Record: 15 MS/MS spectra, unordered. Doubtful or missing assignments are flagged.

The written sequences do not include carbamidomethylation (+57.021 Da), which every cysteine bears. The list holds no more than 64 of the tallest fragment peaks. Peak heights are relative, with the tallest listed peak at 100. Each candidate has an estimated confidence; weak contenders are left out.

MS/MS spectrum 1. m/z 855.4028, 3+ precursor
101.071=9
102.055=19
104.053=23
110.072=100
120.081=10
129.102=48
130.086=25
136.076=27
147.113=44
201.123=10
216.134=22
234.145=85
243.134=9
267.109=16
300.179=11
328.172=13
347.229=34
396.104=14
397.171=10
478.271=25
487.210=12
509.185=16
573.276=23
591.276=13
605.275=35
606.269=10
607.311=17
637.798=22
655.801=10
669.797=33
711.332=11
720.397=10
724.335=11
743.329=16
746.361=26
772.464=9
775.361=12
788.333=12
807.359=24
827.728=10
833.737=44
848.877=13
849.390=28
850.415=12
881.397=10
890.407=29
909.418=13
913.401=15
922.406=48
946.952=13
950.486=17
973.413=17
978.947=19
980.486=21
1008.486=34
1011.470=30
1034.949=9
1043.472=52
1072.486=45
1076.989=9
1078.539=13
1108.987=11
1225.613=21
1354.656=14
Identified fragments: 147.113 [y1 +K] | 234.145 [y2 +S] | 347.229 [y3 +L] | 478.271 [y4 +M] | 607.311 [y5 +E] | 720.397 [y6 +I] | 950.486 [y8 +TE] | 1078.539 [y9 +Q] | 1225.613 [y10 +F] | 1354.656 [y11 +E] | 746.361 [y12 2+ +H] | 328.172 [b3 +RGN] | 788.333 [b7] | 973.413 [b9 +QG] | 487.210 [b9 2+] | 1072.486 [b10 +V] | 605.275 [b11 2+ +H] | 669.797 [b12 2+ +E] | 743.329 [b13 2+ +F] | 807.359 [b14 2+ +Q] | 922.406 [b16 2+ +TE] | 978.947 [b17 2+ +I] | 1043.472 [b18 2+ +E] | 1108.987 [b19 2+ +M] | 129.102 [y1-H2O] | 130.086 [y1-NH3] | 216.134 [y2-H2O] | 724.335 [b7-CH4SO] | 909.418 [b9-CH4SO] | 1008.486 [b10-CH4SO] | 848.877 [b15-H2O 2+] | 913.401 [b16-H2O 2+] | 1034.949 [b18-NH3 2+] | 300.179 [a3] | 833.737 [prec-CH4SO 3+] | 849.390 [prec-NH3 3+] | 201.123 [int(LS)] | 243.134 [int(EI)] | 267.109 [int(HE)] | 101.071 [Imm-Q] | 102.055 [Imm-E] | 104.053 [Imm-M] | 110.072 [Imm-H] | 120.081 [Imm-F]
Match: RGNPM[Oxidation]SEQGVHEFQTEIEMLSK at M+1, probability 95%
Mods: oxidation on M5

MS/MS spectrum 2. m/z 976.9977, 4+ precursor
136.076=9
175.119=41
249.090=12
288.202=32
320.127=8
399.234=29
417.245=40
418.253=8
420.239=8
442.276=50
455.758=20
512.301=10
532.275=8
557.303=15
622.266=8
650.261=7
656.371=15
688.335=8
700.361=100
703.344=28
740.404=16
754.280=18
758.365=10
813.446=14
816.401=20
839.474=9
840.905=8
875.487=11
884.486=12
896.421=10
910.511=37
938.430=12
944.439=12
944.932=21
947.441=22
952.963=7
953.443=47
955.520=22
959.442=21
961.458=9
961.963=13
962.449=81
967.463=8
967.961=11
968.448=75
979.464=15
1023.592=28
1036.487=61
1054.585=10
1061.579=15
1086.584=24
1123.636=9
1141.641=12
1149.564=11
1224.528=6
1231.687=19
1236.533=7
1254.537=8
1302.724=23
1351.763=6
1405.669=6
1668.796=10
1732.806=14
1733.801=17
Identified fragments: 175.119 [y1 +R] | 288.202 [y2 +L] | 442.276 [y4 +GP] | 557.303 [y5 +D] | 656.371 [y6 +V] | 816.401 [y7 +C] | 979.464 [y8 +Y] | 1036.487 [y9 +G] | 1149.564 [y10 +L] | 1086.584 [y19 2+] | 961.458 [y8-H2O] | 136.076 [Imm-Y]
Match: QPDQEFLAQVSM[Oxidation]VSRLRQENVVALLGYCVDGPLR at M+1, probability 25%; alternatively QPDQEFLAQ[Deamidated]VSM[Oxidation]VSRLRQENVVALLGYCVDGPLR, probability 20%; alternatively QPDQ[Deamidated]EFLAQVSM[Oxidation]VSRLRQENVVALLGYCVDGPLR, probability 20%; alternatively QPDQEFLAQVSM[Oxidation]VSRLRQEN[Deamidated]VVALLGYCVDGPLR, probability 15%; alternatively something unlisted, probability 20%
Deamidation and a 13C precursor both add about 1 Da.

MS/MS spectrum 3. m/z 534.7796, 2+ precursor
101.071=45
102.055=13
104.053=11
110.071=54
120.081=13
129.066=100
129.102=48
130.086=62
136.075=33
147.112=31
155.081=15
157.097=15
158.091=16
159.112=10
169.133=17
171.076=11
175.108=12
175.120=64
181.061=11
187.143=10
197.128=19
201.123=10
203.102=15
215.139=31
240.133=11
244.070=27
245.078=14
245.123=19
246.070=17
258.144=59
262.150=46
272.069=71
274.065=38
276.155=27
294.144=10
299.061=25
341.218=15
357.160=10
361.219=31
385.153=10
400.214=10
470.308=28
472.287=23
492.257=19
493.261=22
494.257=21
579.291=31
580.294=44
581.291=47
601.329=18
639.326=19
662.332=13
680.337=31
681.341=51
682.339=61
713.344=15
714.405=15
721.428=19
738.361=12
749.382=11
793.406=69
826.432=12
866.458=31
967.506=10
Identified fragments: 147.112 [y1 +K] | 276.155 [y2 +E] | 639.326 [y5 +LLD[Cation:Na]] | 866.458 [y7 +NI] | 967.506 [y8 +T] | 203.102 [b2 +TT] | 793.406 [b7] | 129.102 [y1-H2O] | 130.086 [y1-NH3] | 258.144 [y2-H2O] | 175.108 [a2] | 102.055 [Imm-E]
Match: TTNILLDEK, carrying a sodium ion in place of a proton (+21.982 Da) at an undetermined site, probability 90%

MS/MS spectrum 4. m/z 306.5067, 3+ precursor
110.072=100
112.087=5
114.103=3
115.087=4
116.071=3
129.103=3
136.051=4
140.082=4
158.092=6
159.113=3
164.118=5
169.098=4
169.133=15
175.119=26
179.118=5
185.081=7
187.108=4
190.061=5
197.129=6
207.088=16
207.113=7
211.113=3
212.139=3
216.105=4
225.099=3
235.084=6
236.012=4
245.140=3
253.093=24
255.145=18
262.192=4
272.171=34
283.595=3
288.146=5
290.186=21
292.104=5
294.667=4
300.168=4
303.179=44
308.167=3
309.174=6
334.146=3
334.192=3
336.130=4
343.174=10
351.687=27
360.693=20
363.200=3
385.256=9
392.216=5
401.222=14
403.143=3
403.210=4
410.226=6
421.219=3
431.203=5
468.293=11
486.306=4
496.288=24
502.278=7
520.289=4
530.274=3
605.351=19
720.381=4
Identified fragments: 175.119 [y1 +R] | 272.171 [y2 +P] | 720.381 [y5 +RYE] | 360.693 [y5 2+] | 410.226 [y6 2+ +V] | 197.129 [b2 +PV] | 158.092 [y1-NH3] | 255.145 [y2-NH3] | 351.687 [y5-H2O 2+] | 179.118 [b2-H2O] | 169.133 [a2] | 300.168 [prec-H2O 3+] | 112.087 [Imm-R-NH3]
Match: PVRYEPR at M+1, probability 85%; alternatively something unlisted, probability 15%
Mods: none

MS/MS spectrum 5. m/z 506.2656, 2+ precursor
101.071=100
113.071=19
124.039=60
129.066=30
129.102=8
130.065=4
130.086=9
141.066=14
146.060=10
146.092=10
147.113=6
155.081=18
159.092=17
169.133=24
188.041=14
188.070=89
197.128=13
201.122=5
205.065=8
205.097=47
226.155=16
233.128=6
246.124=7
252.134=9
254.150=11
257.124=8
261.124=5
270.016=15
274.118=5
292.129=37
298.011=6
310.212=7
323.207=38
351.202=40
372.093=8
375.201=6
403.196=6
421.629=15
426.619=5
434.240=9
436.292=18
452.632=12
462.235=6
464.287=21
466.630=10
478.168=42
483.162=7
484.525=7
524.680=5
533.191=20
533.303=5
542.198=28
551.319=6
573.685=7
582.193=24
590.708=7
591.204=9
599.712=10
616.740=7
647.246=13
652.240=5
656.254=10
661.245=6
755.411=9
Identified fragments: 205.097 [y1 +W] | 292.129 [y2 +S] | 755.411 [y7] | 129.066 [b2 +GA] | 257.124 [b3 +Q] | 274.118 [y2-H2O] | 101.071 [a2] | 252.134 [int(PGP)] | 254.150 [int(GPV)] | 310.212 [int(PVL)] | 351.202 [int(PGPV)] | 464.287 [int(PGPVL)] | 551.319 [int(PGPVLS)] | 159.092 [Imm-W]
Match: GAQPGPVLSW, probability 60%; alternatively something unlisted, probability 40%

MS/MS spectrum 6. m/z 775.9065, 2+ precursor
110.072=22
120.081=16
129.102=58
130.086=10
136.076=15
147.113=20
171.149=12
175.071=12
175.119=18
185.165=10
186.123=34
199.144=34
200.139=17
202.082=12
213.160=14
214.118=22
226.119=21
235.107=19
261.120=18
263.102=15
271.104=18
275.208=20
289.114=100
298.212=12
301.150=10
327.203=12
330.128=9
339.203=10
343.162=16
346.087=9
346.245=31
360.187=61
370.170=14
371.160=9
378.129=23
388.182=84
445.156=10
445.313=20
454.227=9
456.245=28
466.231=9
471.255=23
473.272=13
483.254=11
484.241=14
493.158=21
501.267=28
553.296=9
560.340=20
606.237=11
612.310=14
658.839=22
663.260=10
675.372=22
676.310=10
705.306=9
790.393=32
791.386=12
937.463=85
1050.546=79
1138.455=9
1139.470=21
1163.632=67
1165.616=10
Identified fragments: no ion series assigned
Match: unassigned

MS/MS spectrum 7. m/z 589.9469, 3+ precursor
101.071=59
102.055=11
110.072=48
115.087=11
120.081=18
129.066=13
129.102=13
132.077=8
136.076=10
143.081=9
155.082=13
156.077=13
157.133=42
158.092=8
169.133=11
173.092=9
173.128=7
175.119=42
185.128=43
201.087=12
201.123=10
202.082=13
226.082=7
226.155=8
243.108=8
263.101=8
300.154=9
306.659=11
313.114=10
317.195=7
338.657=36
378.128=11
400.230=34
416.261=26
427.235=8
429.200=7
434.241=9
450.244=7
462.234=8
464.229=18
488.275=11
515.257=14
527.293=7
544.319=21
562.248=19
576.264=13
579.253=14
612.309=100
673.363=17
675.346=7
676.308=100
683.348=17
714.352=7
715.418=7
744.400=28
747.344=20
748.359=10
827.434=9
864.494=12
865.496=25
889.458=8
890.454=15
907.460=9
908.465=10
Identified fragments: 175.119 [y1 +R] | 317.195 [y3 +AA] | 464.229 [y4 +M[Oxidation]] | 579.253 [y5 +D] | 676.308 [y6 +P] | 338.657 [y6 2+] | 185.128 [b2 +IA] | 300.154 [b3 +D] | 158.092 [y1-NH3] | 400.230 [y4-CH4SO] | 515.257 [y5-CH4SO] | 612.309 [y6-CH4SO] | 306.659 [y6-CH4SO 2+] | 157.133 [a2] | 462.234 [int(FNLS)] | 101.071 [Imm-Q] | 120.081 [Imm-F]
Match: IADFNLSNQSPDM[Oxidation]AAR at M+2, probability 75%; alternatively IADFN[Deamidated]LSNQSPDM[Oxidation]AAR at M+1, probability 15%
Deamidation and a 13C precursor both add about 1 Da.

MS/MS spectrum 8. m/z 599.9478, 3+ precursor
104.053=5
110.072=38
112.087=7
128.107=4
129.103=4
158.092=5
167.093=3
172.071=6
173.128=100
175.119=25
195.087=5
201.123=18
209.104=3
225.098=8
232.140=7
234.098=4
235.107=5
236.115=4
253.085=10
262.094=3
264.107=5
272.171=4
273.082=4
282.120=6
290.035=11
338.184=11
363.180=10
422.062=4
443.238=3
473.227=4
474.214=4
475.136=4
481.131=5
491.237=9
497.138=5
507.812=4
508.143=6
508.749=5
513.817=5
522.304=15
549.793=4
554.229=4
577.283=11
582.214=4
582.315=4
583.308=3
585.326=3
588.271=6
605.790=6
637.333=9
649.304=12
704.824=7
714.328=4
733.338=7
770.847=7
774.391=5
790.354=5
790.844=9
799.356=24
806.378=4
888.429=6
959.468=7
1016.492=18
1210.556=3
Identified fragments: 175.119 [y1 +R] | 338.184 [y2 +Y] | 522.304 [y4 +AL] | 637.333 [y5 +D] | 774.391 [y6 +H] | 888.429 [y7 +N] | 959.468 [y8 +A] | 1016.492 [y9 +G] | 508.749 [y9 2+] | 577.283 [y10 2+ +H] | 1210.556 [y11 +G] | 605.790 [y11 2+] | 649.304 [y12 2+ +S] | 770.847 [y14 2+ +NE] | 799.356 [y15 2+ +G] | 201.123 [b2 +SL] | 158.092 [y1-NH3] | 704.824 [y13-H2O 2+] | 790.354 [y15-H2O 2+] | 790.844 [y15-NH3 2+] | 173.128 [a2] | 167.093 [int(GH-CO)] | 172.071 [int(GN)] | 195.087 [int(GH)] | 264.107 [int(SGH-H2O)] | 282.120 [int(SGH)] | 110.072 [Imm-H] | 112.087 [Imm-R-NH3]
Match: SLGNESGHGANHDALYR, probability 99%
Mods: none

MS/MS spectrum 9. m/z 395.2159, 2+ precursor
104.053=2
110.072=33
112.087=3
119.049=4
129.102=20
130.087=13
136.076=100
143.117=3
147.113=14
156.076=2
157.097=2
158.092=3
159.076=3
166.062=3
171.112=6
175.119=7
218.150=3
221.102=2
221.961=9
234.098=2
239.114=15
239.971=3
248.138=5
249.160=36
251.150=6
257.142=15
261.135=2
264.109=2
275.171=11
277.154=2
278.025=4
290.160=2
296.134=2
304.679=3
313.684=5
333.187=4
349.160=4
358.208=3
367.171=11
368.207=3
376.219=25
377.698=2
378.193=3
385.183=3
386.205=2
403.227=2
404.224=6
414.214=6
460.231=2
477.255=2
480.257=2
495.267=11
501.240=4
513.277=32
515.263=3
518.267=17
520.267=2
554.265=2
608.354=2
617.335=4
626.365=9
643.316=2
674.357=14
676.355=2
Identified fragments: 147.113 [y1 +K] | 218.150 [y2 +A] | 275.171 [y3 +G] | 376.219 [y4 +T] | 513.277 [y5 +H] | 257.142 [y5 2+] | 626.365 [y6 +L] | 313.684 [y6 2+] | 277.154 [b2 +YL] | 414.214 [b3 +H] | 515.263 [b4 +T] | 643.316 [b6 +GA] | 129.102 [y1-H2O] | 130.087 [y1-NH3] | 358.208 [y4-H2O] | 495.267 [y5-H2O] | 248.138 [y5-H2O 2+] | 608.354 [y6-H2O] | 304.679 [y6-H2O 2+] | 554.265 [b5-H2O] | 249.160 [a2] | 159.076 [int(TG)] | 221.102 [int(HT-H2O)] | 239.114 [int(HT)] | 251.150 [int(LH)] | 296.134 [int(HTG)] | 367.171 [int(HTGA)] | 110.072 [Imm-H] | 136.076 [Imm-Y]
Match: YLHTGAK, probability 99%
Mods: none

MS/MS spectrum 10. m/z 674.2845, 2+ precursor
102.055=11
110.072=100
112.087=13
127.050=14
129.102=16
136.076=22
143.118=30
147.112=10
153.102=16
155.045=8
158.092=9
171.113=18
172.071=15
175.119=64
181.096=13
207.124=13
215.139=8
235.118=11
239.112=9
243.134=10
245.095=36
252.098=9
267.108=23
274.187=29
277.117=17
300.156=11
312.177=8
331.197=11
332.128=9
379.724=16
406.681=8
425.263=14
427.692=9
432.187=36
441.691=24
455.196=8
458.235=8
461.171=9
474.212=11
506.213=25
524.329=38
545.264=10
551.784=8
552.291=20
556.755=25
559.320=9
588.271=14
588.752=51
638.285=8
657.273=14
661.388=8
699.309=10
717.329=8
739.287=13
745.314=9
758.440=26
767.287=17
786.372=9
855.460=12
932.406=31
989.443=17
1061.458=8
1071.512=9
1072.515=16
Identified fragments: 432.187 [y3 +HEF] | 588.271 [y5 +GV] | 932.406 [y8 +SEQ] | 588.752 [y10 2+ +PM[Oxidation]] | 172.071 [b2 +GN] | 277.117 [y2-H2O] | 699.309 [y6-NH3] | 556.755 [y10-CH4SO 2+] | 155.045 [b2-NH3] | 252.098 [b3-NH3] | 989.443 [b10-CH4SO] | 332.128 [int(PM[Oxidation]S)] | 461.171 [int(PM[Oxidation]SE)] | 102.055 [Imm-E] | 110.072 [Imm-H]
Match: GNPM[Oxidation]SEQGVHEF, probability 65%; alternatively something unlisted, probability 35%

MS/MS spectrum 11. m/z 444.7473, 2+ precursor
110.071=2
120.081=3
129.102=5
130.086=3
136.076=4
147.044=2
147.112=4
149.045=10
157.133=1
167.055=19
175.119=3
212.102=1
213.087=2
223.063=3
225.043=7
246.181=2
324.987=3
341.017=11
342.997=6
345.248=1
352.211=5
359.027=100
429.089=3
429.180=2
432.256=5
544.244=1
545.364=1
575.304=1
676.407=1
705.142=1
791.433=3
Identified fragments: 147.112 [y1 +K] | 246.181 [y2 +V] | 345.248 [y3 +V] | 545.364 [y5 +SI] | 676.407 [y6 +M] | 791.433 [y7 +D] | 213.087 [b2 +PD] | 544.244 [b5 +MSI] | 129.102 [y1-H2O] | 130.086 [y1-NH3]
Match: PDMSIVVK, probability 90%
Mods: none

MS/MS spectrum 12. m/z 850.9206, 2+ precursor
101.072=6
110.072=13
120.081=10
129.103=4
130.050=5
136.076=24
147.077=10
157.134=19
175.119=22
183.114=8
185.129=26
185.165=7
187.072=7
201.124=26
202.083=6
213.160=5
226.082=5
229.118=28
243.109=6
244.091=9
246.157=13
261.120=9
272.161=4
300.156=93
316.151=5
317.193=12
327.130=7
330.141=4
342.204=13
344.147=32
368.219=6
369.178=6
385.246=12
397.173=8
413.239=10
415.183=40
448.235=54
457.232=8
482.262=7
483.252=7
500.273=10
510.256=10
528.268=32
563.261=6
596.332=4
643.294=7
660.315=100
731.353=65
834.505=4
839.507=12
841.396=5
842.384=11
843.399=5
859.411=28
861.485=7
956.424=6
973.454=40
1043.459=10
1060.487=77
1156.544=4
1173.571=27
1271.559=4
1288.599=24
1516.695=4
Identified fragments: 175.119 [y1 +R] | 246.157 [y2 +A] | 317.193 [y3 +A] | 448.235 [y4 +M] | 563.261 [y5 +D] | 660.315 [y6 +P] | 731.353 [y7 +A] | 859.411 [y8 +Q] | 973.454 [y9 +N] | 1060.487 [y10 +S] | 1173.571 [y11 +L] | 1288.599 [y12 +D] | 185.129 [b2 +IA] | 300.156 [b3 +D] | 413.239 [b4 +L] | 528.268 [b5 +D] | 643.294 [y6-NH3] | 841.396 [y8-H2O] | 842.384 [y8-NH3] | 956.424 [y9-NH3] | 1043.459 [y10-NH3] | 1156.544 [y11-NH3] | 510.256 [b5-H2O] | 157.134 [a2] | 272.161 [a3] | 385.246 [a4] | 500.273 [a5] | 183.114 [int(LS-H2O)] | 187.072 [int(AD)] | 201.124 [int(LS)] | 202.083 [int(SN)] | 229.118 [int(DL)] | 243.109 [int(NQ)] | 316.151 [int(DLS)] | 330.141 [int(SNQ)] | 342.204 [int(LDL)] | 344.147 [int(DLD)] | 415.183 [int(ADLD)] | 457.232 [int(DLDL)] | 101.072 [Imm-Q]
Match: IADLDLSNQAPDMAAR, probability 75%; alternatively something unlisted, probability 25%

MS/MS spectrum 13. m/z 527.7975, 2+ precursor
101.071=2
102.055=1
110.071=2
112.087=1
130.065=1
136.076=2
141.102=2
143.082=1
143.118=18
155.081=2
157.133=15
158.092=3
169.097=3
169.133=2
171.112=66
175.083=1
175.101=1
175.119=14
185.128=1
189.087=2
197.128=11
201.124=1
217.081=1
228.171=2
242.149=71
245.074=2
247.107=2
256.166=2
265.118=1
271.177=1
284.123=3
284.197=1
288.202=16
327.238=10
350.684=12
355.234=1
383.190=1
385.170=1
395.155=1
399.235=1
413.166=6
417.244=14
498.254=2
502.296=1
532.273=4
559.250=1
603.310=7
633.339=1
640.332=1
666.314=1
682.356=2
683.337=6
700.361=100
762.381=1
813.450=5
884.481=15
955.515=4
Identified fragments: 175.119 [y1 +R] | 288.202 [y2 +L] | 417.244 [y3 +E] | 532.273 [y4 +D] | 603.310 [y5 +A] | 700.361 [y6 +P] | 350.684 [y6 2+] | 813.450 [y7 +I] | 884.481 [y8 +A] | 955.515 [y9 +A] | 171.112 [b2 +VA] | 242.149 [b3 +A] | 355.234 [b4 +I] | 158.092 [y1-NH3] | 271.177 [y2-NH3] | 399.235 [y3-H2O] | 682.356 [y6-H2O] | 683.337 [y6-NH3] | 143.118 [a2] | 327.238 [a4] | 141.102 [int(PA-CO)] | 143.082 [int(AA)] | 157.133 [int(AI-CO)] | 169.097 [int(PA)] | 185.128 [int(AI)] | 217.081 [int(DE-CO)] | 245.074 [int(DE)] | 256.166 [int(AAI)] | 284.123 [int(PAD)] | 413.166 [int(PADE)] | 102.055 [Imm-E] | 112.087 [Imm-R-NH3]
Match: VAAIPADELR, probability 99%
Mods: none

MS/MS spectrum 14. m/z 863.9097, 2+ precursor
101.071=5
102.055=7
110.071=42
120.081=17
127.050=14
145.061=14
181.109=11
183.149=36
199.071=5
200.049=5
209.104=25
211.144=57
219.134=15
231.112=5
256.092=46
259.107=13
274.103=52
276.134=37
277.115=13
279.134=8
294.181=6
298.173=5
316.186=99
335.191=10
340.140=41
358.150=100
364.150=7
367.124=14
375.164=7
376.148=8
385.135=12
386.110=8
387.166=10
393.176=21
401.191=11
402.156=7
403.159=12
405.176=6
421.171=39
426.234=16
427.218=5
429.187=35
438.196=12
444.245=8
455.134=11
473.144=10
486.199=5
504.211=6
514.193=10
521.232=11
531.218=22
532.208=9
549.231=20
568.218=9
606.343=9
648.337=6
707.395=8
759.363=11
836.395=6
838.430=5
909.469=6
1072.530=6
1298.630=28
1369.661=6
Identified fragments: 335.191 [y3 +STK] | 606.343 [y6 +GTL] | 707.395 [y7 +T] | 838.430 [y8 +M] | 909.469 [y9 +A] | 1072.530 [y10 +Y] | 1298.630 [y12 +PE] | 1369.661 [y13 +A] | 358.150 [b3 +GYH] | 429.187 [b4 +A] | 340.140 [b3-H2O] | 401.191 [a4] | 364.150 [int(EYA)] | 102.055 [Imm-E] | 110.071 [Imm-H]
Match: GYHAPEYAMTGTLSTK, probability 99%
Mods: none

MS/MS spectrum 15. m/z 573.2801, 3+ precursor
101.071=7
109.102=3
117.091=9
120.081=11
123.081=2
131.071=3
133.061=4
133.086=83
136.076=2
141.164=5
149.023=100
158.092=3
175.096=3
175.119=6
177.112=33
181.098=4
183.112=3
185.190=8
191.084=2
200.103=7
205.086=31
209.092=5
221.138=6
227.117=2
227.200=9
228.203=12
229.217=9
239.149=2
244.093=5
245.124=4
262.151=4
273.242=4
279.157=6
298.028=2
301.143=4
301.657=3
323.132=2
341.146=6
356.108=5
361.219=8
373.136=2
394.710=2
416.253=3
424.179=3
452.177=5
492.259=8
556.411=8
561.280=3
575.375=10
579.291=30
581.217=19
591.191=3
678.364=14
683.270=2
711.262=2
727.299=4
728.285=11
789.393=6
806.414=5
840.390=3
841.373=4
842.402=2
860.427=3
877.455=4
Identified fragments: 175.119 [y1 +R] | 262.151 [y2 +S] | 361.219 [y3 +V] | 492.259 [y4 +M] | 579.291 [y5 +S] | 678.364 [y6 +V] | 806.414 [y7 +Q] | 877.455 [y8 +A] | 209.092 [b2 +Q[Ammonia-loss]P] | 323.132 [b3 +N] | 452.177 [b4 +E] | 581.217 [b5 +E] | 728.285 [b6 +F] | 841.373 [b7 +L] | 158.092 [y1-NH3] | 245.124 [y2-NH3] | 561.280 [y5-H2O] | 789.393 [y7-NH3] | 394.710 [y7-H2O 2+] | 860.427 [y8-NH3] | 191.084 [b2-H2O] | 711.262 [b6-NH3] | 181.098 [a2] | 424.179 [a4] | 341.146 [int(PNE)] | 373.136 [int(NEE)] | 101.071 [Imm-Q] | 120.081 [Imm-F]
Match: Q[Ammonia-loss]PNEEFLAQVSMVSR, probability 35%; alternatively QPN[Ammonia-loss]EEFLAQVSMVSR, probability 25%; alternatively QPNEEFLAQ[Ammonia-loss]VSMVSR, probability 5%; alternatively something unlisted, probability 35%
The fragments leave the site open.

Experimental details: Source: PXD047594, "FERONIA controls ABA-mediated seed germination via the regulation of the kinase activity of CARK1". This one is from Arabidopsis thaliana. Sample details: material: immunoprecipitated protein; extract: immunoprecipitation, tryptic digest. Cleavage enzyme: trypsin. Data were collected with HCD fragmentation on Q Exactive HF.